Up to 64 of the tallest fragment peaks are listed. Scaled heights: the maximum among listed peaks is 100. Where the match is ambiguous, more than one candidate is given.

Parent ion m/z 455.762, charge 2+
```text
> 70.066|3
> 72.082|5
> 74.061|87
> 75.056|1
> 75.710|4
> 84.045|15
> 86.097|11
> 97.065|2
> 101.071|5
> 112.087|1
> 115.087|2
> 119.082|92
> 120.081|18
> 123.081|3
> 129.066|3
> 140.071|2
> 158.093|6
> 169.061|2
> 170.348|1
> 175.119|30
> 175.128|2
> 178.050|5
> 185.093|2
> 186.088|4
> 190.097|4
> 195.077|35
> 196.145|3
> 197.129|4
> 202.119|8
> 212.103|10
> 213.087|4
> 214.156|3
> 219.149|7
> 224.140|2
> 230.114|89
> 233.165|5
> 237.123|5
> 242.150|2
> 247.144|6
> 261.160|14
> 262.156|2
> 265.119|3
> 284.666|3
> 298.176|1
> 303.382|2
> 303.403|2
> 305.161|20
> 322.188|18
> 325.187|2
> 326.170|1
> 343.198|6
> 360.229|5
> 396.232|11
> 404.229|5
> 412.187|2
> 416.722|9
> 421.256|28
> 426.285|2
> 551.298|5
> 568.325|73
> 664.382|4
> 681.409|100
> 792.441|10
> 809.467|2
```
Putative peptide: TQLFVFR, 99%
Chemical formula: C44H67N11O10; Bond coverage: 6 of 6; Protein: Histidine--tRNA ligase (hisS, P60921); Organism: Methanococcus maripaludis; Order not shown by the fragments: none
Annotation: y1 = 175.119; y2 = 322.188; y3 = 421.256; y4 = 568.325; y4^2 = 284.666; y5 = 681.409; y6 = 809.467; b2 = 230.114; b3 = 343.198; y1-NH3 = 158.093; y2-NH3 = 305.161; y3-NH3 = 404.229; y4-NH3 = 551.298; y5-NH3 = 664.382; y6-NH3 = 792.441; b2-H2O = 212.103; b2-NH3 = 213.087; b3-H2O = 325.187; b3-NH3 = 326.170; a1 = 74.061; a2 = 202.119; int(QL-CO) = 214.156; int(FV-CO) = 219.149; int(LF-CO) = 233.165; int(QL) = 242.150; int(FV) = 247.144; int(LF) = 261.160; int(LFV) = 360.229; immonium V = 72.082; immonium Q-NH3 = 84.045; immonium L/I = 86.097; immonium Q = 101.071; immonium R-NH3 = 112.087; immonium F = 120.081

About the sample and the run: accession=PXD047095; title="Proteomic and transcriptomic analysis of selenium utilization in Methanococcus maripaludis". Taxon: Methanococcus maripaludis. For digestion, trypsin was used. Tandem mass spectra were obtained on Q Exactive by means of HCD fragmentation.